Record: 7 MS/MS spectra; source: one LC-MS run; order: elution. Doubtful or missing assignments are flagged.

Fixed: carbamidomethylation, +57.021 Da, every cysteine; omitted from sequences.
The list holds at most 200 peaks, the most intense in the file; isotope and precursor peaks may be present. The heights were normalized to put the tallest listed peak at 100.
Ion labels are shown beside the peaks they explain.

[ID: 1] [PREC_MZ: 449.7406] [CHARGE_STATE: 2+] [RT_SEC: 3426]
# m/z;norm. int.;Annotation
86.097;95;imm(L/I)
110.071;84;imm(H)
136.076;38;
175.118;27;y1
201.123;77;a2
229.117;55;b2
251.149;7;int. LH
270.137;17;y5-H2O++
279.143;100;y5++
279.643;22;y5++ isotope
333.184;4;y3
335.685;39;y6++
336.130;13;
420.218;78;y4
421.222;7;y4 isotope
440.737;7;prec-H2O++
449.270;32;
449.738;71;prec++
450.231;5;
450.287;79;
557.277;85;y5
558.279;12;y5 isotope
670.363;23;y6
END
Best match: DLLHSASR 0.99
Mass error: -0.2 ppm; Observed mass: 897.467 Da

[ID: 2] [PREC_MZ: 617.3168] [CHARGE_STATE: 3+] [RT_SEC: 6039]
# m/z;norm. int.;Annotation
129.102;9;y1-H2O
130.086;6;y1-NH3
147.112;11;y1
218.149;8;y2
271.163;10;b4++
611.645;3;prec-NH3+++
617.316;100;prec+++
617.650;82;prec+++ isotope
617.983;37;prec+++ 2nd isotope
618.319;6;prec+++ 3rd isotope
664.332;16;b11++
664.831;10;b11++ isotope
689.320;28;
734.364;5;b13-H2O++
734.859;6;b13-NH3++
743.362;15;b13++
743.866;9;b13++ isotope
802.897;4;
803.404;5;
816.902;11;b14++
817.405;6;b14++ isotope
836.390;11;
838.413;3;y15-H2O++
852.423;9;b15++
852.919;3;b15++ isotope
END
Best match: RLRDLETQAEDGTFAK 0.90
Mass error: -2.4 ppm; Observed mass: 1848.929 Da

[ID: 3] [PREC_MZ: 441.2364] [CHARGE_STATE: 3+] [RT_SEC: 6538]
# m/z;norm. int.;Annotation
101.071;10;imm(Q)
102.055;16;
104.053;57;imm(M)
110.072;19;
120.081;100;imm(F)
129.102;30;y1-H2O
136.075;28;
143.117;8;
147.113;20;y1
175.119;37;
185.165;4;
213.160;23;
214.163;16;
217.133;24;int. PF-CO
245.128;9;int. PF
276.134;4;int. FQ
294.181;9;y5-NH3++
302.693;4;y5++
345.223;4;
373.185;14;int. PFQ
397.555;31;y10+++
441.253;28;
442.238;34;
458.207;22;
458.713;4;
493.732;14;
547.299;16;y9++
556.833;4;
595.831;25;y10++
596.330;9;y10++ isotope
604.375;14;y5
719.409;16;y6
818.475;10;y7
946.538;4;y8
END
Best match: MPFQVDSTLRK 0.99
Mass error: +1.0 ppm; Observed mass: 1320.687 Da

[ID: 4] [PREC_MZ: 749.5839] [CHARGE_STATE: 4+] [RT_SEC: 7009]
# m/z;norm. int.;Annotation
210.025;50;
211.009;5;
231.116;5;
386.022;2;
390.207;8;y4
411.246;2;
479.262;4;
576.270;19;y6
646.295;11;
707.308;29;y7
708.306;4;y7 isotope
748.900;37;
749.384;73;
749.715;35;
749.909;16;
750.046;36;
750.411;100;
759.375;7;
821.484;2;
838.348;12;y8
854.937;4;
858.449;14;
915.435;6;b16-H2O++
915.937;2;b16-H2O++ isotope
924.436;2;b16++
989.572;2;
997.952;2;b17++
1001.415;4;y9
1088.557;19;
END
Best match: VIDREGKEVEQESFNSM[Oxidation]YMMADSGAR 0.60
Observed mass: 2994.306 Da

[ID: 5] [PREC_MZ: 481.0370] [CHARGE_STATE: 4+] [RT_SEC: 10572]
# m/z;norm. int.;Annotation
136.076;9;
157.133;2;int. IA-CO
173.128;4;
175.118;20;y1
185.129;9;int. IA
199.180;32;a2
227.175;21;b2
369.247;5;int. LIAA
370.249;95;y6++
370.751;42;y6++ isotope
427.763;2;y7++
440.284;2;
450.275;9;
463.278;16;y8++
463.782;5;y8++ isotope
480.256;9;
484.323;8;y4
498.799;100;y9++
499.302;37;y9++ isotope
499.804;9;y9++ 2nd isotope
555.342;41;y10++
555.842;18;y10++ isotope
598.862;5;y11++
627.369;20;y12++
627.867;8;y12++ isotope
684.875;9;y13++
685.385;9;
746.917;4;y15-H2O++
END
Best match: ILIAAADGSLAADVRPLVR 0.99
Mass error: +1.7 ppm; Observed mass: 1920.119 Da

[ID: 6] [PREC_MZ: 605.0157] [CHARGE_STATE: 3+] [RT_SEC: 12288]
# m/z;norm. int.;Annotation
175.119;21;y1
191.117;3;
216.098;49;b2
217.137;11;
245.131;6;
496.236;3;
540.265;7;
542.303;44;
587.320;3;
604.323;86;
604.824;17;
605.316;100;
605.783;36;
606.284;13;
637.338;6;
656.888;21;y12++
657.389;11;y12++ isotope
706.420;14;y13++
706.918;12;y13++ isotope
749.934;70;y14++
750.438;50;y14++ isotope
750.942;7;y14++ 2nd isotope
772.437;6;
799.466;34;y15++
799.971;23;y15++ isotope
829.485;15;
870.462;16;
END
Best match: TNVSVNLSLALAELGRR 0.90
Mass error: +1.9 ppm; Observed mass: 1812.025 Da

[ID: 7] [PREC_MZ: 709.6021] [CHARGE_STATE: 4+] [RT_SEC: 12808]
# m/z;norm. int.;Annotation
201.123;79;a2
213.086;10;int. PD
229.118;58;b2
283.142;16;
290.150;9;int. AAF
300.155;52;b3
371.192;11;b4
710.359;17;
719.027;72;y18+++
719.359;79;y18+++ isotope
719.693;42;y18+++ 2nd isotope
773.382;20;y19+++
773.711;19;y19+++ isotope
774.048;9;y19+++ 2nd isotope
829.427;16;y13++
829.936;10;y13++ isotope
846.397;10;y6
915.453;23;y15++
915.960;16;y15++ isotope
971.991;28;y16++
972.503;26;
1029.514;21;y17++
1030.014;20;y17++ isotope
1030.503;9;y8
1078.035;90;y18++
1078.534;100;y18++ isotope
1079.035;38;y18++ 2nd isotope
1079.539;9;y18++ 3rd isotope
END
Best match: DLAAFYPDLGDERLQTAICVFHQR 0.90
Mass error: -0.6 ppm; Observed mass: 2834.379 Da

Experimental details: The specimen is from Pseudomonas putida KT2440. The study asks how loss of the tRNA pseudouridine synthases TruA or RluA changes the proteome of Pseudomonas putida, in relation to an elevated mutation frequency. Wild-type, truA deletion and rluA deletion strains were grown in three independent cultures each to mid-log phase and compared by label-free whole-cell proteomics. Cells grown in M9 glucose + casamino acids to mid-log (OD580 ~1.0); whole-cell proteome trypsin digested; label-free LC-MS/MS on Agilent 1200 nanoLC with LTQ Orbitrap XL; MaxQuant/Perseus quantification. Experimental condition: strain: PaW85 (KT2440 isogenic); material: whole cells; genotype: rluA deletion; medium: M9 glucose + casamino acids; time: mid-log phase. The protein sample was treated with trypsin for digestion. The mass spectrometer used for acquisition was LTQ Orbitrap XL.